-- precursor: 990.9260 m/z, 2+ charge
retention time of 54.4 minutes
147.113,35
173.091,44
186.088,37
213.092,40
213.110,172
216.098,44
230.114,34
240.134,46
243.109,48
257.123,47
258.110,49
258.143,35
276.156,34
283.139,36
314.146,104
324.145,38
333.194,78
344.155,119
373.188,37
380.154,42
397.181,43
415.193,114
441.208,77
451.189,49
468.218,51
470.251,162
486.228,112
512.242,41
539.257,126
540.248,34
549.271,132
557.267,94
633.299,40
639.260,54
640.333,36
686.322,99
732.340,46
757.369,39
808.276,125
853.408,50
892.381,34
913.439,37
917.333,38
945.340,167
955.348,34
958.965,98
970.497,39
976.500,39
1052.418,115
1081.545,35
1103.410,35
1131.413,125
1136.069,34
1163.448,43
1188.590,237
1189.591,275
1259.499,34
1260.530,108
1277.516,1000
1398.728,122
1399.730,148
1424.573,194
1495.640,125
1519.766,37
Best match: AATGGQAFPQC(cam)C(cam)FDHWK, probability 99%
Modifications: carbamidomethylation on C11 and carbamidomethylation on C12; Formula: C87H121N25O25S2; Mass error: -1.6 ppm; Matched intensity: 54%; Bond coverage: 9 of 16; Protein match: Elongation factor EFG domain-containing protein (DPMN_107684, A0A9D4QL98); Residues: 69-85; Protein's organism: Dreissena polymorpha; Stretches of unproven order: A1-Q6, P9-Q10, F13-D14
Peak identities:
| m/z | ion |
|---|---|
| 147.11 | y1 |
| 173.09 | AT internal |
| 186.09 | GQ internal |
| 216.10 | TGG internal |
| 230.11 | ATG internal |
| 243.11 | GGQ internal |
| 257.12 | GQA internal |
| 283.14 | b4-H2O |
| 314.15 | GGQA internal |
| 324.15 | HW internal |
| 333.19 | y2 |
| 344.16 | TGGQ internal |
| 373.19 | FPQ internal |
| 468.22 | b6-H2O |
| 470.25 | y3 |
| 486.23 | b6 |
| 539.26 | b7-H2O |
| 540.25 | b7-NH3 |
| 557.27 | b7 |
| 639.26 | y9^2 |
| 686.32 | b8-H2O |
| 732.34 | y5 |
| 808.28 | PQC(cam)C(cam)FD internal |
| 892.38 | y6 |
| 1052.42 | y7 |
| 1163.45 | y8-NH3 |
| 1259.50 | y9-H2O |
| 1277.52 | y9 |
| 1424.57 | y10 |
| 1495.64 | y11 |

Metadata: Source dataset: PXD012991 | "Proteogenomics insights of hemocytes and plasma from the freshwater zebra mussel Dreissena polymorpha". Taxon: Dreissena polymorpha. Digestion protease: trypsin. Instrument used: Q Exactive.